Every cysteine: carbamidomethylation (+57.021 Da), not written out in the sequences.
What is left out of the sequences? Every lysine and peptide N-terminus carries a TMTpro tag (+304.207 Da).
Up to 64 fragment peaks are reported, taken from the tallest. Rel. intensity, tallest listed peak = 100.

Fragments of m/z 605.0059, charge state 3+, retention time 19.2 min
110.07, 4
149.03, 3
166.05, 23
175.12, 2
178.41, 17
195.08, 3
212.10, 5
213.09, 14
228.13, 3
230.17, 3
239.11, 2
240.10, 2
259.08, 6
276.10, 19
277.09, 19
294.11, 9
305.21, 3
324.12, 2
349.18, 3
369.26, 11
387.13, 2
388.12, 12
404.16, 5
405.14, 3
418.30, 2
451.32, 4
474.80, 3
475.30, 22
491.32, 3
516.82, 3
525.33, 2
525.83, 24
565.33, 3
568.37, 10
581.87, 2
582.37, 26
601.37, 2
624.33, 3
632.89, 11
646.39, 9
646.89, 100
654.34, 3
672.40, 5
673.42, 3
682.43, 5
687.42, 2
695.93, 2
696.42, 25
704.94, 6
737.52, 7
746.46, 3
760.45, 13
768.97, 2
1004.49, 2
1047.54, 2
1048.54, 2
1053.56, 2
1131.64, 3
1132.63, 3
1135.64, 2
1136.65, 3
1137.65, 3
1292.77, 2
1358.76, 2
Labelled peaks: y1 = 166.05; y2 = 294.11; b1 = 737.52; b1++ = 369.26; b3++ = 475.30; b4++ = 525.83; b5++ = 582.37; b6 = 1292.77; b6++ = 646.89; b7++ = 696.42; b8++ = 760.45; y2-H2O = 276.10; y2-NH3 = 277.09; y3-H2O = 404.16; y3-NH3 = 405.14; b4-H2O++ = 516.82; b7-H2O++ = 687.42; int. PD = 213.09; int. VQ = 228.13; tag ion = 305.21
Peptide call: KPDTIEVQQM[Oxidation] [99%]
Molecular formula: C66[13C]14H135N15[15N]4O25S
Intensity explained: 66%
Bond coverage: 8 of 9
Observed mass: 1811.996 Da

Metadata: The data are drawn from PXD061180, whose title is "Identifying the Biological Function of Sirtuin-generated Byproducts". The sample is from Homo sapiens. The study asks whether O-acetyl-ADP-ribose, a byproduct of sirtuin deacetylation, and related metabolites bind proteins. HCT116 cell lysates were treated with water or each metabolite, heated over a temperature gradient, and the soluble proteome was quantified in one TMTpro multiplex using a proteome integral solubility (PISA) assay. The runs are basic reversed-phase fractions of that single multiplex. Recorded for this sample: strain: HCT116; material: cell lysate; extract: soluble fraction after 48-58 °C heat gradient; multiplexed treatments: water control, O-acetyl-ADP-ribose, ADP-ribose, nicotinamide, NAD, AMP (1 mM each). Cleavage enzyme: trypsin. Instrument = Orbitrap Fusion Lumos; fragmentation = HCD.